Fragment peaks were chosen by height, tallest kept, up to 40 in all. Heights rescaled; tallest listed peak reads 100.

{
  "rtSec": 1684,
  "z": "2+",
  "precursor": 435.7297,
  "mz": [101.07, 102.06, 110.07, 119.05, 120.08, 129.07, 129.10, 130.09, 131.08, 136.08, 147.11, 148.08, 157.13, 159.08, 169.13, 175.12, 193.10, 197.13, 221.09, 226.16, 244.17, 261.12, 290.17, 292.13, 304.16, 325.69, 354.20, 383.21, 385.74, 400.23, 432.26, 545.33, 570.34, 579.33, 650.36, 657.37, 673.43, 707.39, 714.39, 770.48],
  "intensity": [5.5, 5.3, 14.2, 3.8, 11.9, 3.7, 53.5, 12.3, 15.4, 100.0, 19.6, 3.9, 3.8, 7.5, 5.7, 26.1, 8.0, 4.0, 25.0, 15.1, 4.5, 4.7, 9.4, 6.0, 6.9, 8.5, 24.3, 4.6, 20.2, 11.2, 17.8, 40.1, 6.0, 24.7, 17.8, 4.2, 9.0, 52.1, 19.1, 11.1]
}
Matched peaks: 101.07 -> int GA-CO | 102.06 -> imm(E) | 120.08 -> imm(F) | 129.07 -> int GA | 136.08 -> imm(Y) | 175.12 -> y1 | 193.10 -> a2 | 221.09 -> b2 | 290.17 -> y4²⁺ | 292.13 -> b3 | 304.16 -> y2 | 325.69 -> y5²⁺ | 354.20 -> y6²⁺ | 432.26 -> y3 | 579.33 -> y4 | 650.36 -> y5 | 707.39 -> y6
Possible sequences: {"YGAFKER": "99%"}
Modifications: none | Calculated monoisotopic mass: 869.4396 Da | Precursor mass error: +6.1 ppm | Residues whose order the peaks leave open: none

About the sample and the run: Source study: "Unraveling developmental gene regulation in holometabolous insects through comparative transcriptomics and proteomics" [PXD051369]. Sampled organism(s): Bombyx mori. Experimental condition: material: whole animal; time: pupa, day 3 post-pupation; stage: pupa. Protein digestion was performed with trypsin. Data were collected with HCD fragmentation on Orbitrap Exploris 480.